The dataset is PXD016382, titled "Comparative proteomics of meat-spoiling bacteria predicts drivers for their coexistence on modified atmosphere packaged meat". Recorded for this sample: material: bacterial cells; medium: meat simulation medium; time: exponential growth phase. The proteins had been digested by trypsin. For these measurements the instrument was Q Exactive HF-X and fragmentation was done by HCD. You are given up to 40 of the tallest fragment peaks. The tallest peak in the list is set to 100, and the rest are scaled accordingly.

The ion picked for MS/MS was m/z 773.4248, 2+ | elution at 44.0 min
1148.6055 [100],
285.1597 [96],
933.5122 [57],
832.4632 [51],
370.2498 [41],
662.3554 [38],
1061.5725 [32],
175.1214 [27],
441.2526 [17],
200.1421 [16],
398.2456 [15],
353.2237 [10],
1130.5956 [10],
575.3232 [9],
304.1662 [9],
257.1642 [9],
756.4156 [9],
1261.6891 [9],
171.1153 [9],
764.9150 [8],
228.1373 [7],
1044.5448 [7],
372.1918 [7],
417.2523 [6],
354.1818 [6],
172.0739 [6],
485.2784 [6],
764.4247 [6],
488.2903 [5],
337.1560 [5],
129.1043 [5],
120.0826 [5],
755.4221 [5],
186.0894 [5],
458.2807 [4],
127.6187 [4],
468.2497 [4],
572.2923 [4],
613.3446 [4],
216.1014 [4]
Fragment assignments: 171.1153 (b2), 172.0739 (internal GN), 175.1214 (y1), 200.1421 (internal NI-CO), 216.1014 (internal SQ), 228.1373 (internal NI), 257.1642 (a3), 285.1597 (b3), 304.1662 (y2), 370.2498 (a4), 372.1918 (internal GNIS), 398.2456 (b4), 417.2523 (y3), 468.2497 (b5-NH3), 485.2784 (b5), 488.2903 (y4), 575.3232 (y5), 613.3446 (b6), 662.3554 (y6), 764.4247 (prec-H2O++), 764.9150 (prec-NH3++), 832.4632 (y8), 933.5122 (y9), 1044.5448 (y10-NH3), 1061.5725 (y10), 1130.5956 (y11-H2O), 1148.6055 (y11), 1261.6891 (y12)
Ranked matches: {"IGNISQTGISSAIER": "99%"}
Calculated mass: 1544.8158 Da | Intensity explained: 88% | Cleavages seen: 12 of 14 | Taxon: Carnobacterium divergens | Precursor neutral mass: 1544.835 Da | Residues the ladder does not order: I1-G2, G8-I9